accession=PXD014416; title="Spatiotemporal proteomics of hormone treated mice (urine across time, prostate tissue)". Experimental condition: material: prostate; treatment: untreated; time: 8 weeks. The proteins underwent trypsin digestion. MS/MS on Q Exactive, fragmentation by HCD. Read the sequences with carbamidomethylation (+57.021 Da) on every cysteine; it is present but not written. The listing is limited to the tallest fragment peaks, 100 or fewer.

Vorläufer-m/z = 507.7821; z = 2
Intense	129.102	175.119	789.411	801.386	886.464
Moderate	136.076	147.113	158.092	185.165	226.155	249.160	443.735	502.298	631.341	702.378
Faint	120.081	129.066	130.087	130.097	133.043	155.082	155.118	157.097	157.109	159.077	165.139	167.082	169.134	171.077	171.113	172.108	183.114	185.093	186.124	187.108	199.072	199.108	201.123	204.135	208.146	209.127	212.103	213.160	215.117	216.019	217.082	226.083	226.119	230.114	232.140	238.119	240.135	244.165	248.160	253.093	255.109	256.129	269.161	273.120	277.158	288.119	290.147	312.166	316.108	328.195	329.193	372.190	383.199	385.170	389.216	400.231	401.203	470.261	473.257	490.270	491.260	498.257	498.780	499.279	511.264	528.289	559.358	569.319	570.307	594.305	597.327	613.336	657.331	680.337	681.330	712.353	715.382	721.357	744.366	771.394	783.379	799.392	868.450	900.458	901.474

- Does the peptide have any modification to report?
  None to report.

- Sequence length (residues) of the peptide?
  The peptide has 9 residues.

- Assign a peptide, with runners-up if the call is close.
  KPSAELVDR (very strong, 99%)

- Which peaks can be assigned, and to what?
  886.46 [y8] | 789.41 [y7] | 175.12 [y1] | 702.38 [y6] | 502.30 [y4] | 226.16 [b2] | 443.74 [y8++] | 158.09 [y1-NH3] | 631.34 [y5] | 185.09 [int(PS)] | 385.17 [int(PSAE)] | 209.13 [b2-NH3] | 868.45 [y8-H2O] | 273.12 [y2-NH3] | 771.39 [y7-H2O] | 157.10 [int(PS-CO)] | 498.26 [int(PSAEL)] | 499.28 [prec-H2O++ M+1] | 498.78 [prec-H2O++] | 389.22 [y3] | 238.12 [int(PSA-H2O)] | 288.12 [int(SAE)] | 256.13 [int(PSA)] | 401.20 [int(SAEL)] | 167.08 [int(PS-H2O)] | 372.19 [y3-NH3] | 208.15 [b2-H2O] | 159.08 [int(SA)] | 157.11 [y1-H2O] | 290.15 [y2] | 613.34 [y5-H2O] | 597.33 [int(PSAELV)]
Probable second peptide in the scan: LVGSEQAPGR (2+), giving 213.16 [b2] | 232.14 [y2] | 329.19 [y3] | 400.23 [y4] | 528.29 [y5] | 657.33 [y6] | 744.37 [y7] | 801.39 [y8] | 900.46 [y9]